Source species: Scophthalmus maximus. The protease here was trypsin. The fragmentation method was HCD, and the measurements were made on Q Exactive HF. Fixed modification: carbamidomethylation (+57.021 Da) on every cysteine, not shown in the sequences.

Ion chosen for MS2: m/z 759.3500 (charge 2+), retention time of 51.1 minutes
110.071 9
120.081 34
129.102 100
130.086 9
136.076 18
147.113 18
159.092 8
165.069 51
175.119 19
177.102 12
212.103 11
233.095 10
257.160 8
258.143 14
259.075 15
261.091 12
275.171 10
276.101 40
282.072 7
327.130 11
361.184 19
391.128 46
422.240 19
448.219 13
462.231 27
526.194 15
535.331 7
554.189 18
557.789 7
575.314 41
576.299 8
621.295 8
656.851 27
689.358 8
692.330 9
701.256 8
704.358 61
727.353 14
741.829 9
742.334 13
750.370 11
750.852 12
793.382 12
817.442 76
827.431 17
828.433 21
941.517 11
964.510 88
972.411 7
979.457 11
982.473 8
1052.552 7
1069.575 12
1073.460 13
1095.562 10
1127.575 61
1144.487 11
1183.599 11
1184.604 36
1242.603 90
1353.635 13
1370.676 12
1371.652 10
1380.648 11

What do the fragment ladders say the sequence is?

The precursor is at m/z 759.3500, its charge is 2+, and its neutral mass is 1516.685 Da.

y ladder, starting at 19.018 for water plus a proton, read from the C-terminus:
y1 175.119: +156.101 = R
y ion 361.184: +186.065 = a gap consistent with W, or A + D, or E + G
y ion 462.231: +101.047 = T
y ion 575.314: +113.083 = L/I
y ion 704.358: +129.044 = E
y ion 817.442: +113.084 = L/I
y ion 964.510: +147.068 = F
y ion 1127.575: +163.065 = Y
y ion 1242.603: +115.028 = D
Subtract the last y ion from the whole peptide (MH+): 275.09 = a gap consistent with M(+15.99) + Q

In the b series, reading runs from the N-terminus and begins at a proton (1.007):
b2 276.101: +275.094 = a gap consistent with M(+15.99) + Q
b3 391.128: +115.027 = D
b4 554.189: +163.061 = Y
b5 701.256: +147.067 = F

These singly charged ions give only part of the sequence: [275.094 Da]DYFLELT[186.065 Da]R. I and L are not distinguished.

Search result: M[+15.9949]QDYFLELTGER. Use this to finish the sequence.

- M[+15.9949]Q: calculated 275.094, observed 275.094
- GE: calculated 186.064, observed 186.065
Calculated mass 1516.687 Da; observed 1516.685 Da.

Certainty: 99%
Ion assignments: 120.081 = imm. F, 136.076 = imm. Y, 175.119 = y1, 212.103 = b2-CH4SO, 259.075 = b2-NH3, 276.101 = b2, 327.130 = b3-CH4SO, 361.184 = y3, 391.128 = b3, 462.231 = y4, 526.194 = a4, 554.189 = b4, 575.314 = y5, 701.256 = b5, 704.358 = y6, 727.353 = precursor-CH4SO 2+, 817.442 = y7, 964.510 = y8, 1127.575 = y9, 1242.603 = y10, 1353.635 = y11-NH3
Apparently also in the isolation window: GFKDQIYEIFQK/2 at m/z 758.40, with 147.113 = y1, 275.171 = y2, 422.240 = y3, 448.219 = b4, 689.358 = b6, 827.431 = y6, 1183.599 = y9